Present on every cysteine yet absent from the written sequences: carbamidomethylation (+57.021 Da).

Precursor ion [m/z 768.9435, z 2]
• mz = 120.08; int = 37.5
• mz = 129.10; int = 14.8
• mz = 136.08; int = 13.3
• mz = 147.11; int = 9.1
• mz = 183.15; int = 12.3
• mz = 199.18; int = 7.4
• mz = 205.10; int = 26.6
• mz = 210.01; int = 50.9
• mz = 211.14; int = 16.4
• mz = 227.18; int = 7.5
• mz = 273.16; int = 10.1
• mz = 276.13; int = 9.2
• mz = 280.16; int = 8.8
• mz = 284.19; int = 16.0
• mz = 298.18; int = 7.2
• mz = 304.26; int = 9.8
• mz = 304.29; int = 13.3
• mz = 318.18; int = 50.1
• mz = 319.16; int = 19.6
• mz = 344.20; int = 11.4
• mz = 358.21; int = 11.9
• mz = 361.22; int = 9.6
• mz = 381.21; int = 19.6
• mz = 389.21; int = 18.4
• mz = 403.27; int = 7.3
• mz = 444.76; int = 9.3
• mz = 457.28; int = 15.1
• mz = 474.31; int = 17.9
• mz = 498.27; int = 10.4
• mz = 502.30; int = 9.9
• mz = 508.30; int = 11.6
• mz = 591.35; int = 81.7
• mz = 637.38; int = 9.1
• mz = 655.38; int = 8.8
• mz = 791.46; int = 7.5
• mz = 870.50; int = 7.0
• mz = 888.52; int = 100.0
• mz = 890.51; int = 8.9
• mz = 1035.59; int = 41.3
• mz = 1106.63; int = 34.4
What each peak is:
* 147.11 = y1 +K
* 381.21 = y3 +FS
* 591.35 = y5 +PI
* 791.46 = y7 +SL
* 888.52 = y8 +P
* 444.76 = y8(2+)
* 1035.59 = y9 +F
* 1106.63 = y10 +A
* 205.10 = b2 +FG
* 318.18 = b3 +L
* 502.30 = b5 +LA
* 129.10 = y1-H2O
* 870.50 = y8-H2O
* 474.31 = a5
* 183.15 = int(LP-CO)
* 199.18 = int(LL-CO)
* 211.14 = int(LP)
* 227.18 = int(LL)
* 280.16 = int(PSL-H2O)
* 284.19 = int(GLL)
* 298.18 = int(PSL)
* 358.21 = int(PIF)
* 655.38 = int(PSLPIF)
* 120.08 = immonium F
Top candidate: FGLLAFPSLPIFSK, 99%
Molecular formula: C78H117N15O17
Theoretical neutral mass: 1535.8752 Da
Error: -1.8 ppm
Explained intensity: 71%
Bond coverage: 9 of 13
Source protein: DnaJ domain-containing protein (TGGT1_210430, S7VXA8)
Protein positions: 771-784
Observed mass: 1535.872 Da
Order not shown by the fragments: F1-G2, S8-L9, P10-I11, F12-S13

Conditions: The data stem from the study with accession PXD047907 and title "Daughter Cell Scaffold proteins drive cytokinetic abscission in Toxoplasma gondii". Organism(s): Toxoplasma gondii GT1. Sample details: material: tachyzoites. Digestion was done with trypsin. MS used: Q Exactive.